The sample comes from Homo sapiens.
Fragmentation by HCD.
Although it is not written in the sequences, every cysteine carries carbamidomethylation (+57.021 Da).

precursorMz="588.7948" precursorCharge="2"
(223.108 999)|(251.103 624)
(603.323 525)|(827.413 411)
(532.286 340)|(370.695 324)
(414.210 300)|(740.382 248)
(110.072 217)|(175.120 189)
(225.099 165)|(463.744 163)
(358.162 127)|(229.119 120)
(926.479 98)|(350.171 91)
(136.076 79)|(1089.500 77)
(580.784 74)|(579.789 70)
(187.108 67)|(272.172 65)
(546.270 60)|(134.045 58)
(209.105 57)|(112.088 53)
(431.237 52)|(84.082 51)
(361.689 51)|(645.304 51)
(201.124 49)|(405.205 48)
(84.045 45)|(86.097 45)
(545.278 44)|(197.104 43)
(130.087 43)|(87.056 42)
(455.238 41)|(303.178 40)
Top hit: SYVSHATQQR
Conf.: 99%
Next best: -
Theoretical neutral mass: 1175.5683 Da
Explained intensity: 86%
Bond coverage: 9 of 9
Protein: Transcription initiation factor TFIID subunit 4 (TAF4, O00268)
Protein positions: 900-909
Species: Homo sapiens
Precursor neutral mass: 1175.575 Da
Interpreted peaks: 84.045 = immonium Q-NH3, 110.072 = immonium H, 112.088 = immonium R-NH3, 136.076 = immonium Y, 175.120 = y1, 187.108 = int(VS), 197.104 = int(SH-CO), 209.105 = int(HA), 223.108 = a2, 225.099 = int(SH), 251.103 = b2, 303.178 = y2, 350.171 = b3, 361.689 = y6-H2O^2, 370.695 = y6^2, 405.205 = y7-H2O^2, 414.210 = y7^2, 431.237 = y3, 463.744 = y8^2, 532.286 = y4, 545.278 = y9^2, 579.789 = precursor-H2O^2, 603.323 = y5, 645.304 = b6, 740.382 = y6, 827.413 = y7, 926.479 = y8